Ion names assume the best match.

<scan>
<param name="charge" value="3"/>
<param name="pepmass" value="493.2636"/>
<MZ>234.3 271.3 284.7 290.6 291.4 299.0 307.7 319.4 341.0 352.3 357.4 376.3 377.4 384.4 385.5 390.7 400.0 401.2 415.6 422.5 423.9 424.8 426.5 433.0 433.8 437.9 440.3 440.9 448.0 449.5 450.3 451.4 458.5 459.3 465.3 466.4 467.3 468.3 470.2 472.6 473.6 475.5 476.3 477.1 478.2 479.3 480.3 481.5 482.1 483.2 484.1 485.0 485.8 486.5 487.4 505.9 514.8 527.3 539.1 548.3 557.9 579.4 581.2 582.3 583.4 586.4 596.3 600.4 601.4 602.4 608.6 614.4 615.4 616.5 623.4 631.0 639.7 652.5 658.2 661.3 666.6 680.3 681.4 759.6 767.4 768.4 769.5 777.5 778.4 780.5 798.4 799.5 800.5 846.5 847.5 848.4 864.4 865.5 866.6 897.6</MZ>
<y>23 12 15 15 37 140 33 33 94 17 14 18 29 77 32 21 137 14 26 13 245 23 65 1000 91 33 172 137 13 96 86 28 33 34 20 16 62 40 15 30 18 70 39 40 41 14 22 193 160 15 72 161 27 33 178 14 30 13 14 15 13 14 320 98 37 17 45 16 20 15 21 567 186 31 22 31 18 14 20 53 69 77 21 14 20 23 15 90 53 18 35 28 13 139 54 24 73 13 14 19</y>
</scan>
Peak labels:
m/z 433.0: y(8) 2+
m/z 614.4: b(6)
m/z 581.2: y(5)
m/z 423.9: y(8)-H2O 2+
m/z 615.4: b(6) iso1
m/z 487.4: parent-H2O 3+
m/z 440.3: b(9)-H2O 2+
m/z 846.5: y(8)-H2O
m/z 400.0: b(8) 2+
m/z 582.3: y(5) iso1
m/z 449.5: b(9) 2+
m/z 341.0: y(6) 2+
m/z 680.3: y(6)
m/z 864.4: y(8)
m/z 467.3: b(5)-H2O
m/z 847.5: y(8)-H2O iso1
m/z 798.4: b(8)
m/z 681.4: y(6) iso1
m/z 767.4: y(7)
m/z 865.5: y(8) iso1
Proposed sequence: KAAITEPSVMMTAK
How sure: 0.99
PTMs: none; Theoretical neutral mass: 1476.7680 Da; Bond coverage: 4 of 13; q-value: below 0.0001; Precursor neutral mass: 1476.769 Da

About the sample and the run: Species listed for the study: Bathymodiolus thermophilus and Bathymodiolus azoricus. Experimental condition: material: gill tissue. Proteins were proteolysed with trypsin. The fragment scans are low resolution (about ±0.5 m/z).